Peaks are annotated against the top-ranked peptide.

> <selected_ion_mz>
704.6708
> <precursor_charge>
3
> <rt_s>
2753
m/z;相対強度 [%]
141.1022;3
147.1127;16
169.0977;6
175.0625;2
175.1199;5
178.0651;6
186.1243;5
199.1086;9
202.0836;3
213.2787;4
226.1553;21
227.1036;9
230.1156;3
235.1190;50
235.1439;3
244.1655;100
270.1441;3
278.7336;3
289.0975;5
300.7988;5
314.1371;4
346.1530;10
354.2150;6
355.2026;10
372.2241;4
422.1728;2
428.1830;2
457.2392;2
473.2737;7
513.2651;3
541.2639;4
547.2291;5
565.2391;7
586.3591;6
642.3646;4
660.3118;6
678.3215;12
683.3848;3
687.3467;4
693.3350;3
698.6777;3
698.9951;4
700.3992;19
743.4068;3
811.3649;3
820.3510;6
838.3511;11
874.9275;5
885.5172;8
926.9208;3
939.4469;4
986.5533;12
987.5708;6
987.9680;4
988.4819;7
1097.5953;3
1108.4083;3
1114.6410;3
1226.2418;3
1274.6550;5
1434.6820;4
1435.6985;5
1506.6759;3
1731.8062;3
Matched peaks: y1 +K = 147.1127; y2 +P = 244.1655; y3 +Q = 372.2241; y4 +T = 473.2737; y5 +L = 586.3591; y6 +N = 700.3992; y7 +K(cam) = 885.5172; y10 +C(cam)QT = 1274.6550; y11 +C(cam) = 1434.6820; y14^2+ +SNL = 874.9275; y15^2+ +E = 939.4469; y16^2+ +P = 987.9680; b2 +HP = 235.1190; b5 +ESN = 565.2391; b6 +L = 678.3215; b7 +C(cam) = 838.3511; y2-H2O = 226.1553; y3-H2O = 354.2150; y9-NH3 = 1097.5953; y14-NH3 = 1731.8062; b3-H2O = 346.1530; b5-H2O = 547.2291; b6-H2O = 660.3118; b13-H2O^2+ = 811.3649; prec-NH3^3+ = 698.9951; internal PE-CO = 199.1086; internal SN = 202.0836; internal PE = 227.1036; internal QT = 230.1156; internal C(cam)Q = 289.0975; internal PES = 314.1371; internal NLTQ = 457.2392; internal PESNL = 541.2639
Ranking: {"HPESNLC(cam)C(cam)QTK(cam)NLTQPK": 0.90}
Mods: carbamidomethylation on C7, carbamidomethylation on C8 and carbamidomethylation on K11 | Elemental formula: C86H142N28O30S2 | Error: +0.8 ppm | Explained intensity: 73% | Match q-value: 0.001 | Neutral mass: 2110.991 Da | Stretches of unproven order: S4-N5, C8-T10

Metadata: The analysed material came from Rattus norvegicus. Recorded for this sample: strain: Sprague-Dawley; material: liver; treatment: disulfiram; dose: 100 mg/kg body weight; medium: standard diet; time: 12 weeks. Proteins were subjected to digestion with trypsin. Which instrument and fragmentation? Q Exactive and HCD.